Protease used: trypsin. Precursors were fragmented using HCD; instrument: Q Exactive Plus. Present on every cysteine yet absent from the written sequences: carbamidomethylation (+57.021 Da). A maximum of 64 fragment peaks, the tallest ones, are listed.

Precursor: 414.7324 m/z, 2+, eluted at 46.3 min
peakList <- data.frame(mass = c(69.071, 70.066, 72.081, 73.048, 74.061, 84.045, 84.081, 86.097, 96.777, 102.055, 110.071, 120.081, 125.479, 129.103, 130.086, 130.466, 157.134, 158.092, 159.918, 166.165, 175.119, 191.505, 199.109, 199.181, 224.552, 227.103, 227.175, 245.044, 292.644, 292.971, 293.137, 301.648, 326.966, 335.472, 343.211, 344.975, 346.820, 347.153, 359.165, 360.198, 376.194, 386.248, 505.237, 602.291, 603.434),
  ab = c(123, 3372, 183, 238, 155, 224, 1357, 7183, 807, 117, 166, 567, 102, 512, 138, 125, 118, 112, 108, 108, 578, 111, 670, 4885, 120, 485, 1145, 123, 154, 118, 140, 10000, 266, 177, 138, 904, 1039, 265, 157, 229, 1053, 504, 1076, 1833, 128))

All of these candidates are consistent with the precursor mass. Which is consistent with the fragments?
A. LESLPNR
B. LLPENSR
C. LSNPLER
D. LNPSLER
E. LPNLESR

(B)
Count the b and y ions that match: 1 for A, 6 for B, 1 for C, 1 for D and 1 for E.

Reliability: 95%
Explained peaks:
  70.07 imm. P
  84.05 imm. E-H2O
  86.10 imm. L/I
  102.06 imm. E
  158.09 y1-NH3+
  175.12 y1+
  199.11 internal PE-CO
  199.18 a2+
  227.10 internal PE
  227.18 b2+
  292.64 y5-H2O++
  293.14 y5-NH3++
  301.65 y5++
  359.17 y3-NH3+
  376.19 y3+
  505.24 y4+
  602.29 y5+